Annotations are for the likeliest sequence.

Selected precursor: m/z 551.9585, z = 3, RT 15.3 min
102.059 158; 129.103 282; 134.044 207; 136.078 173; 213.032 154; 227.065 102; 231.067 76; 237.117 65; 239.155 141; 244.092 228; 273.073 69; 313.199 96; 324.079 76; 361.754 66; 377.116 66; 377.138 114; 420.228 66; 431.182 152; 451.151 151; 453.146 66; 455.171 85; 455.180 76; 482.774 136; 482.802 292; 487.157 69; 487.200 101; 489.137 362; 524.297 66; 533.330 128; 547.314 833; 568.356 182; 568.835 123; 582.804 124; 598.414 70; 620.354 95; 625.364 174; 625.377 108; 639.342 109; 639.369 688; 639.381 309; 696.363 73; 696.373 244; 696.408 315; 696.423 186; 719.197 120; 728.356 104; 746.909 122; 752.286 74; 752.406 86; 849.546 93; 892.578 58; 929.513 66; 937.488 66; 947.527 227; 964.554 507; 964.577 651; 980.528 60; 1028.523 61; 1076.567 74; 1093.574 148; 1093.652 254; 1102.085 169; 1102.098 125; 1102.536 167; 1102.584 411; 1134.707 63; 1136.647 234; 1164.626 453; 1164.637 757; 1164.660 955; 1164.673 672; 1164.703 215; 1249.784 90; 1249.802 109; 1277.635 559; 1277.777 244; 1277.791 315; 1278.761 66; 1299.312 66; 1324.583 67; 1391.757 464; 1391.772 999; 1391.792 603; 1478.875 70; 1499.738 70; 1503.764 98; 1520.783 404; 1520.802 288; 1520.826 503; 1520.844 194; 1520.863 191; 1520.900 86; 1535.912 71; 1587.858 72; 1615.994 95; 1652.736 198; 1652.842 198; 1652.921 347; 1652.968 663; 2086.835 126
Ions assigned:
134.044,y1
377.138,y3
482.774,b8^2
524.297,b4
547.314,b9^2
620.354,b5-NH3
639.369,b11^2
696.408,b12^2
752.406,b13-NH3^2
849.546,b7
947.527,b8-NH3
964.577,b8
1076.567,b9-NH3
1093.574,b9
1136.647,a10
1164.637,b10
1277.777,b11
1278.761,b11 isotope
1391.772,b12
1503.764,b13-NH3
1520.826,b13
ID: RPNRLIVDEAINED (confidence 0.99)
Elemental formula: C69H116N22O25 | Precursor error: +3.3 ppm | Share of listed intensity explained: 31% | Backbone bonds with an ion: 8 of 13 | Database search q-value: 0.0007 | From protein: Transitional endoplasmic reticulum ATPase (VCP, P55072) | Protein positions: 22-35 | Organism: Homo sapiens | Neutral mass: 1652.854 Da | Residues the ladder does not order: R1-R4, L5-V7

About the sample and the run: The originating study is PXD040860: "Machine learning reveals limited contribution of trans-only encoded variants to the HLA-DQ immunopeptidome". Species: Homo sapiens. The sample: run type: fraction series; strain: IHW09063; material: HLA-homozygous B lymphoblastoid cells; medium: RPMI with 15% fetal bovine serum and sodium pyruvate; extract: HLA-DQ-bound peptides (SPVL3 antibody affinity eluate); fraction: RP-HPLC fraction 21. Note that the peptides were measured with no protease digestion. Mass spectrometer used: TripleTOF 5600.